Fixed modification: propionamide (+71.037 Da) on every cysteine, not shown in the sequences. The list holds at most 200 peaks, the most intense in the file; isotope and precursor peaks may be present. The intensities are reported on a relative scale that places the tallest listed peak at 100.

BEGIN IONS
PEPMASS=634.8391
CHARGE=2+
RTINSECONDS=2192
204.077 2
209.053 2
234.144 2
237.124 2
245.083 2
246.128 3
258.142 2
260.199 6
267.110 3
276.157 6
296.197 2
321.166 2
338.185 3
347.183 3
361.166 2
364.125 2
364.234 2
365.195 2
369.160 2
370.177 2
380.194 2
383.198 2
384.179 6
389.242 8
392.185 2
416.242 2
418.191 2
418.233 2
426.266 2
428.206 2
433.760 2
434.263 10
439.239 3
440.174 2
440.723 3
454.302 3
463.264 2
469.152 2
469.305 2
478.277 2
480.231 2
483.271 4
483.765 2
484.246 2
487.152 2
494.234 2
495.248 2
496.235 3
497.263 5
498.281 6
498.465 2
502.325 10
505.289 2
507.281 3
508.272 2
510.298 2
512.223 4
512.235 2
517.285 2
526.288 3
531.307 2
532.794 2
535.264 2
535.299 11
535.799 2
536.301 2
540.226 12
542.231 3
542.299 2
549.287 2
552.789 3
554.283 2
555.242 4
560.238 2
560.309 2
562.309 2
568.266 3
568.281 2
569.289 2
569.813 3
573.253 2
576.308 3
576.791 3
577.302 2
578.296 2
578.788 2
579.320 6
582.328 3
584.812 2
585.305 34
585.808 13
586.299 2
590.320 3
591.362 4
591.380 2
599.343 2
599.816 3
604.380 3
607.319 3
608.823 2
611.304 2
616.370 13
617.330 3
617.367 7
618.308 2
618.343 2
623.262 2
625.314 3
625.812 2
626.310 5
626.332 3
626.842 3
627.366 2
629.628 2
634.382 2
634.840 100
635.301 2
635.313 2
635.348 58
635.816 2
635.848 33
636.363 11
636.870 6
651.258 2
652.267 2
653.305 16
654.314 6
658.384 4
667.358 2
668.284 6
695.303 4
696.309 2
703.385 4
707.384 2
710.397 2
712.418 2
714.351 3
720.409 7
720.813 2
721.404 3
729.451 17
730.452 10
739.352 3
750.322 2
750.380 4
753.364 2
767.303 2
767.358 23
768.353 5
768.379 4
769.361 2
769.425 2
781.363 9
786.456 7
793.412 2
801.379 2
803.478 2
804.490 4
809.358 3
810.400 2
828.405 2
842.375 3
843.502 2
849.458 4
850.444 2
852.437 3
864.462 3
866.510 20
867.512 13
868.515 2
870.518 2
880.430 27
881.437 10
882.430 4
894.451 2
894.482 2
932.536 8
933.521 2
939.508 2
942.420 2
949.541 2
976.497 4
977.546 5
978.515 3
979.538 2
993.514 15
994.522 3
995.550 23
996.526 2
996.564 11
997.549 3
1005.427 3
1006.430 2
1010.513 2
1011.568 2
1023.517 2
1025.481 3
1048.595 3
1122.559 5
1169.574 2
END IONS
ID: VCEHLNLLEK (99%)
Modifications: only the fixed ones | Chemical formula: C55H93N15O17S | Share of listed intensity explained: 48% | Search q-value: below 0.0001 | Order not shown by the fragments: none
Ion assignments: 246.13 a2+ | 258.14 y2-H2O+ | 267.11 EH internal | 276.16 y2+ | 365.20 HLN internal | 380.19 EHL internal | 384.18 b6++ | 389.24 y3+ | 433.76 y7++ | 440.72 b7++ | 454.30 LNLL internal | 478.28 HLNL internal | 494.23 EHLN internal | 497.26 b8++ | 498.28 y8++ | 502.33 y4+ | 540.23 b4+ | 552.79 b9-H2O++ | 576.31 y9-H2O++ | 576.79 y9-NH3++ | 585.31 y9++ | 585.81 y9++ isotope | 599.34 y5-NH3+ | 616.37 y5+ | 625.31 a5+ | 626.33 precursor-NH3++ | 634.84 precursor++ | 653.31 b5+ | 654.31 b5+ isotope | 712.42 y6-NH3+ | 729.45 y6+ | 730.45 y6+ isotope | 739.35 a6+ | 750.32 b6-NH3+ | 767.36 b6+ | 852.44 a7+ | 866.51 y7+ | 867.51 y7+ isotope | 868.52 y7+ 2nd isotope | 880.43 b7+ | 881.44 b7+ isotope | 976.50 b8-NH3+ | 977.55 y8-H2O+ | 978.52 y8-NH3+ | 993.51 b8+ | 994.52 b8+ isotope | 995.55 y8+ | 1122.56 b9+

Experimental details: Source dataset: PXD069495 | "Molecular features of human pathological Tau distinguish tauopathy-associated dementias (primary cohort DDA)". The sample is from Homo sapiens. Conditions of this sample: material: cerebral cortex; clinical group: Alzheimer disease; extract: sarkosyl-insoluble fraction. enzyme=trypsin. For these measurements the instrument was timsTOF Pro.